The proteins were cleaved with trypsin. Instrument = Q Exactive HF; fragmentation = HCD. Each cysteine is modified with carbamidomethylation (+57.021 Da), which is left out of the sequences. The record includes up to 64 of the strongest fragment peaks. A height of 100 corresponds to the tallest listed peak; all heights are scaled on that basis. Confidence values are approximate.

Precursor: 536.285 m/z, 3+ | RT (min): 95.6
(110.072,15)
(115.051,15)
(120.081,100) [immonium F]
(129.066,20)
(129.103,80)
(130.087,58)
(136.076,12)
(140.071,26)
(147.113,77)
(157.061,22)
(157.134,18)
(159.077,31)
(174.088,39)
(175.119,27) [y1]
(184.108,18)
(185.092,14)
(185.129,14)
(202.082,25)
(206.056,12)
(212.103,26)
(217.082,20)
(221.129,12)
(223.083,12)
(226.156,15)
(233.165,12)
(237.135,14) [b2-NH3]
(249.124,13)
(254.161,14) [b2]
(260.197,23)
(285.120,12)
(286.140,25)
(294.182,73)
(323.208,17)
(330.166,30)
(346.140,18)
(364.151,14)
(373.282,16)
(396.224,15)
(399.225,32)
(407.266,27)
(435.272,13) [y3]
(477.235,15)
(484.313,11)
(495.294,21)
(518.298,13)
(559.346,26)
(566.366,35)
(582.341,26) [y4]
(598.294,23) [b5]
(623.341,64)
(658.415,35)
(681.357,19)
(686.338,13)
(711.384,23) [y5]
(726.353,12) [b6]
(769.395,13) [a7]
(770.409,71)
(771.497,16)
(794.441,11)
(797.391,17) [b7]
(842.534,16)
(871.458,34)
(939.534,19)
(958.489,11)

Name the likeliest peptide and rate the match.
RPQTDQAVEFFIR
Match probability: 99%
Likely interfering peptide: NSTFSELFK, charge 2, m/z 536.77; its peaks: y1 147.113, b2 202.082, y2 294.182, y3 407.266, y5 623.341, y6 770.409, y7 871.458, y8 958.489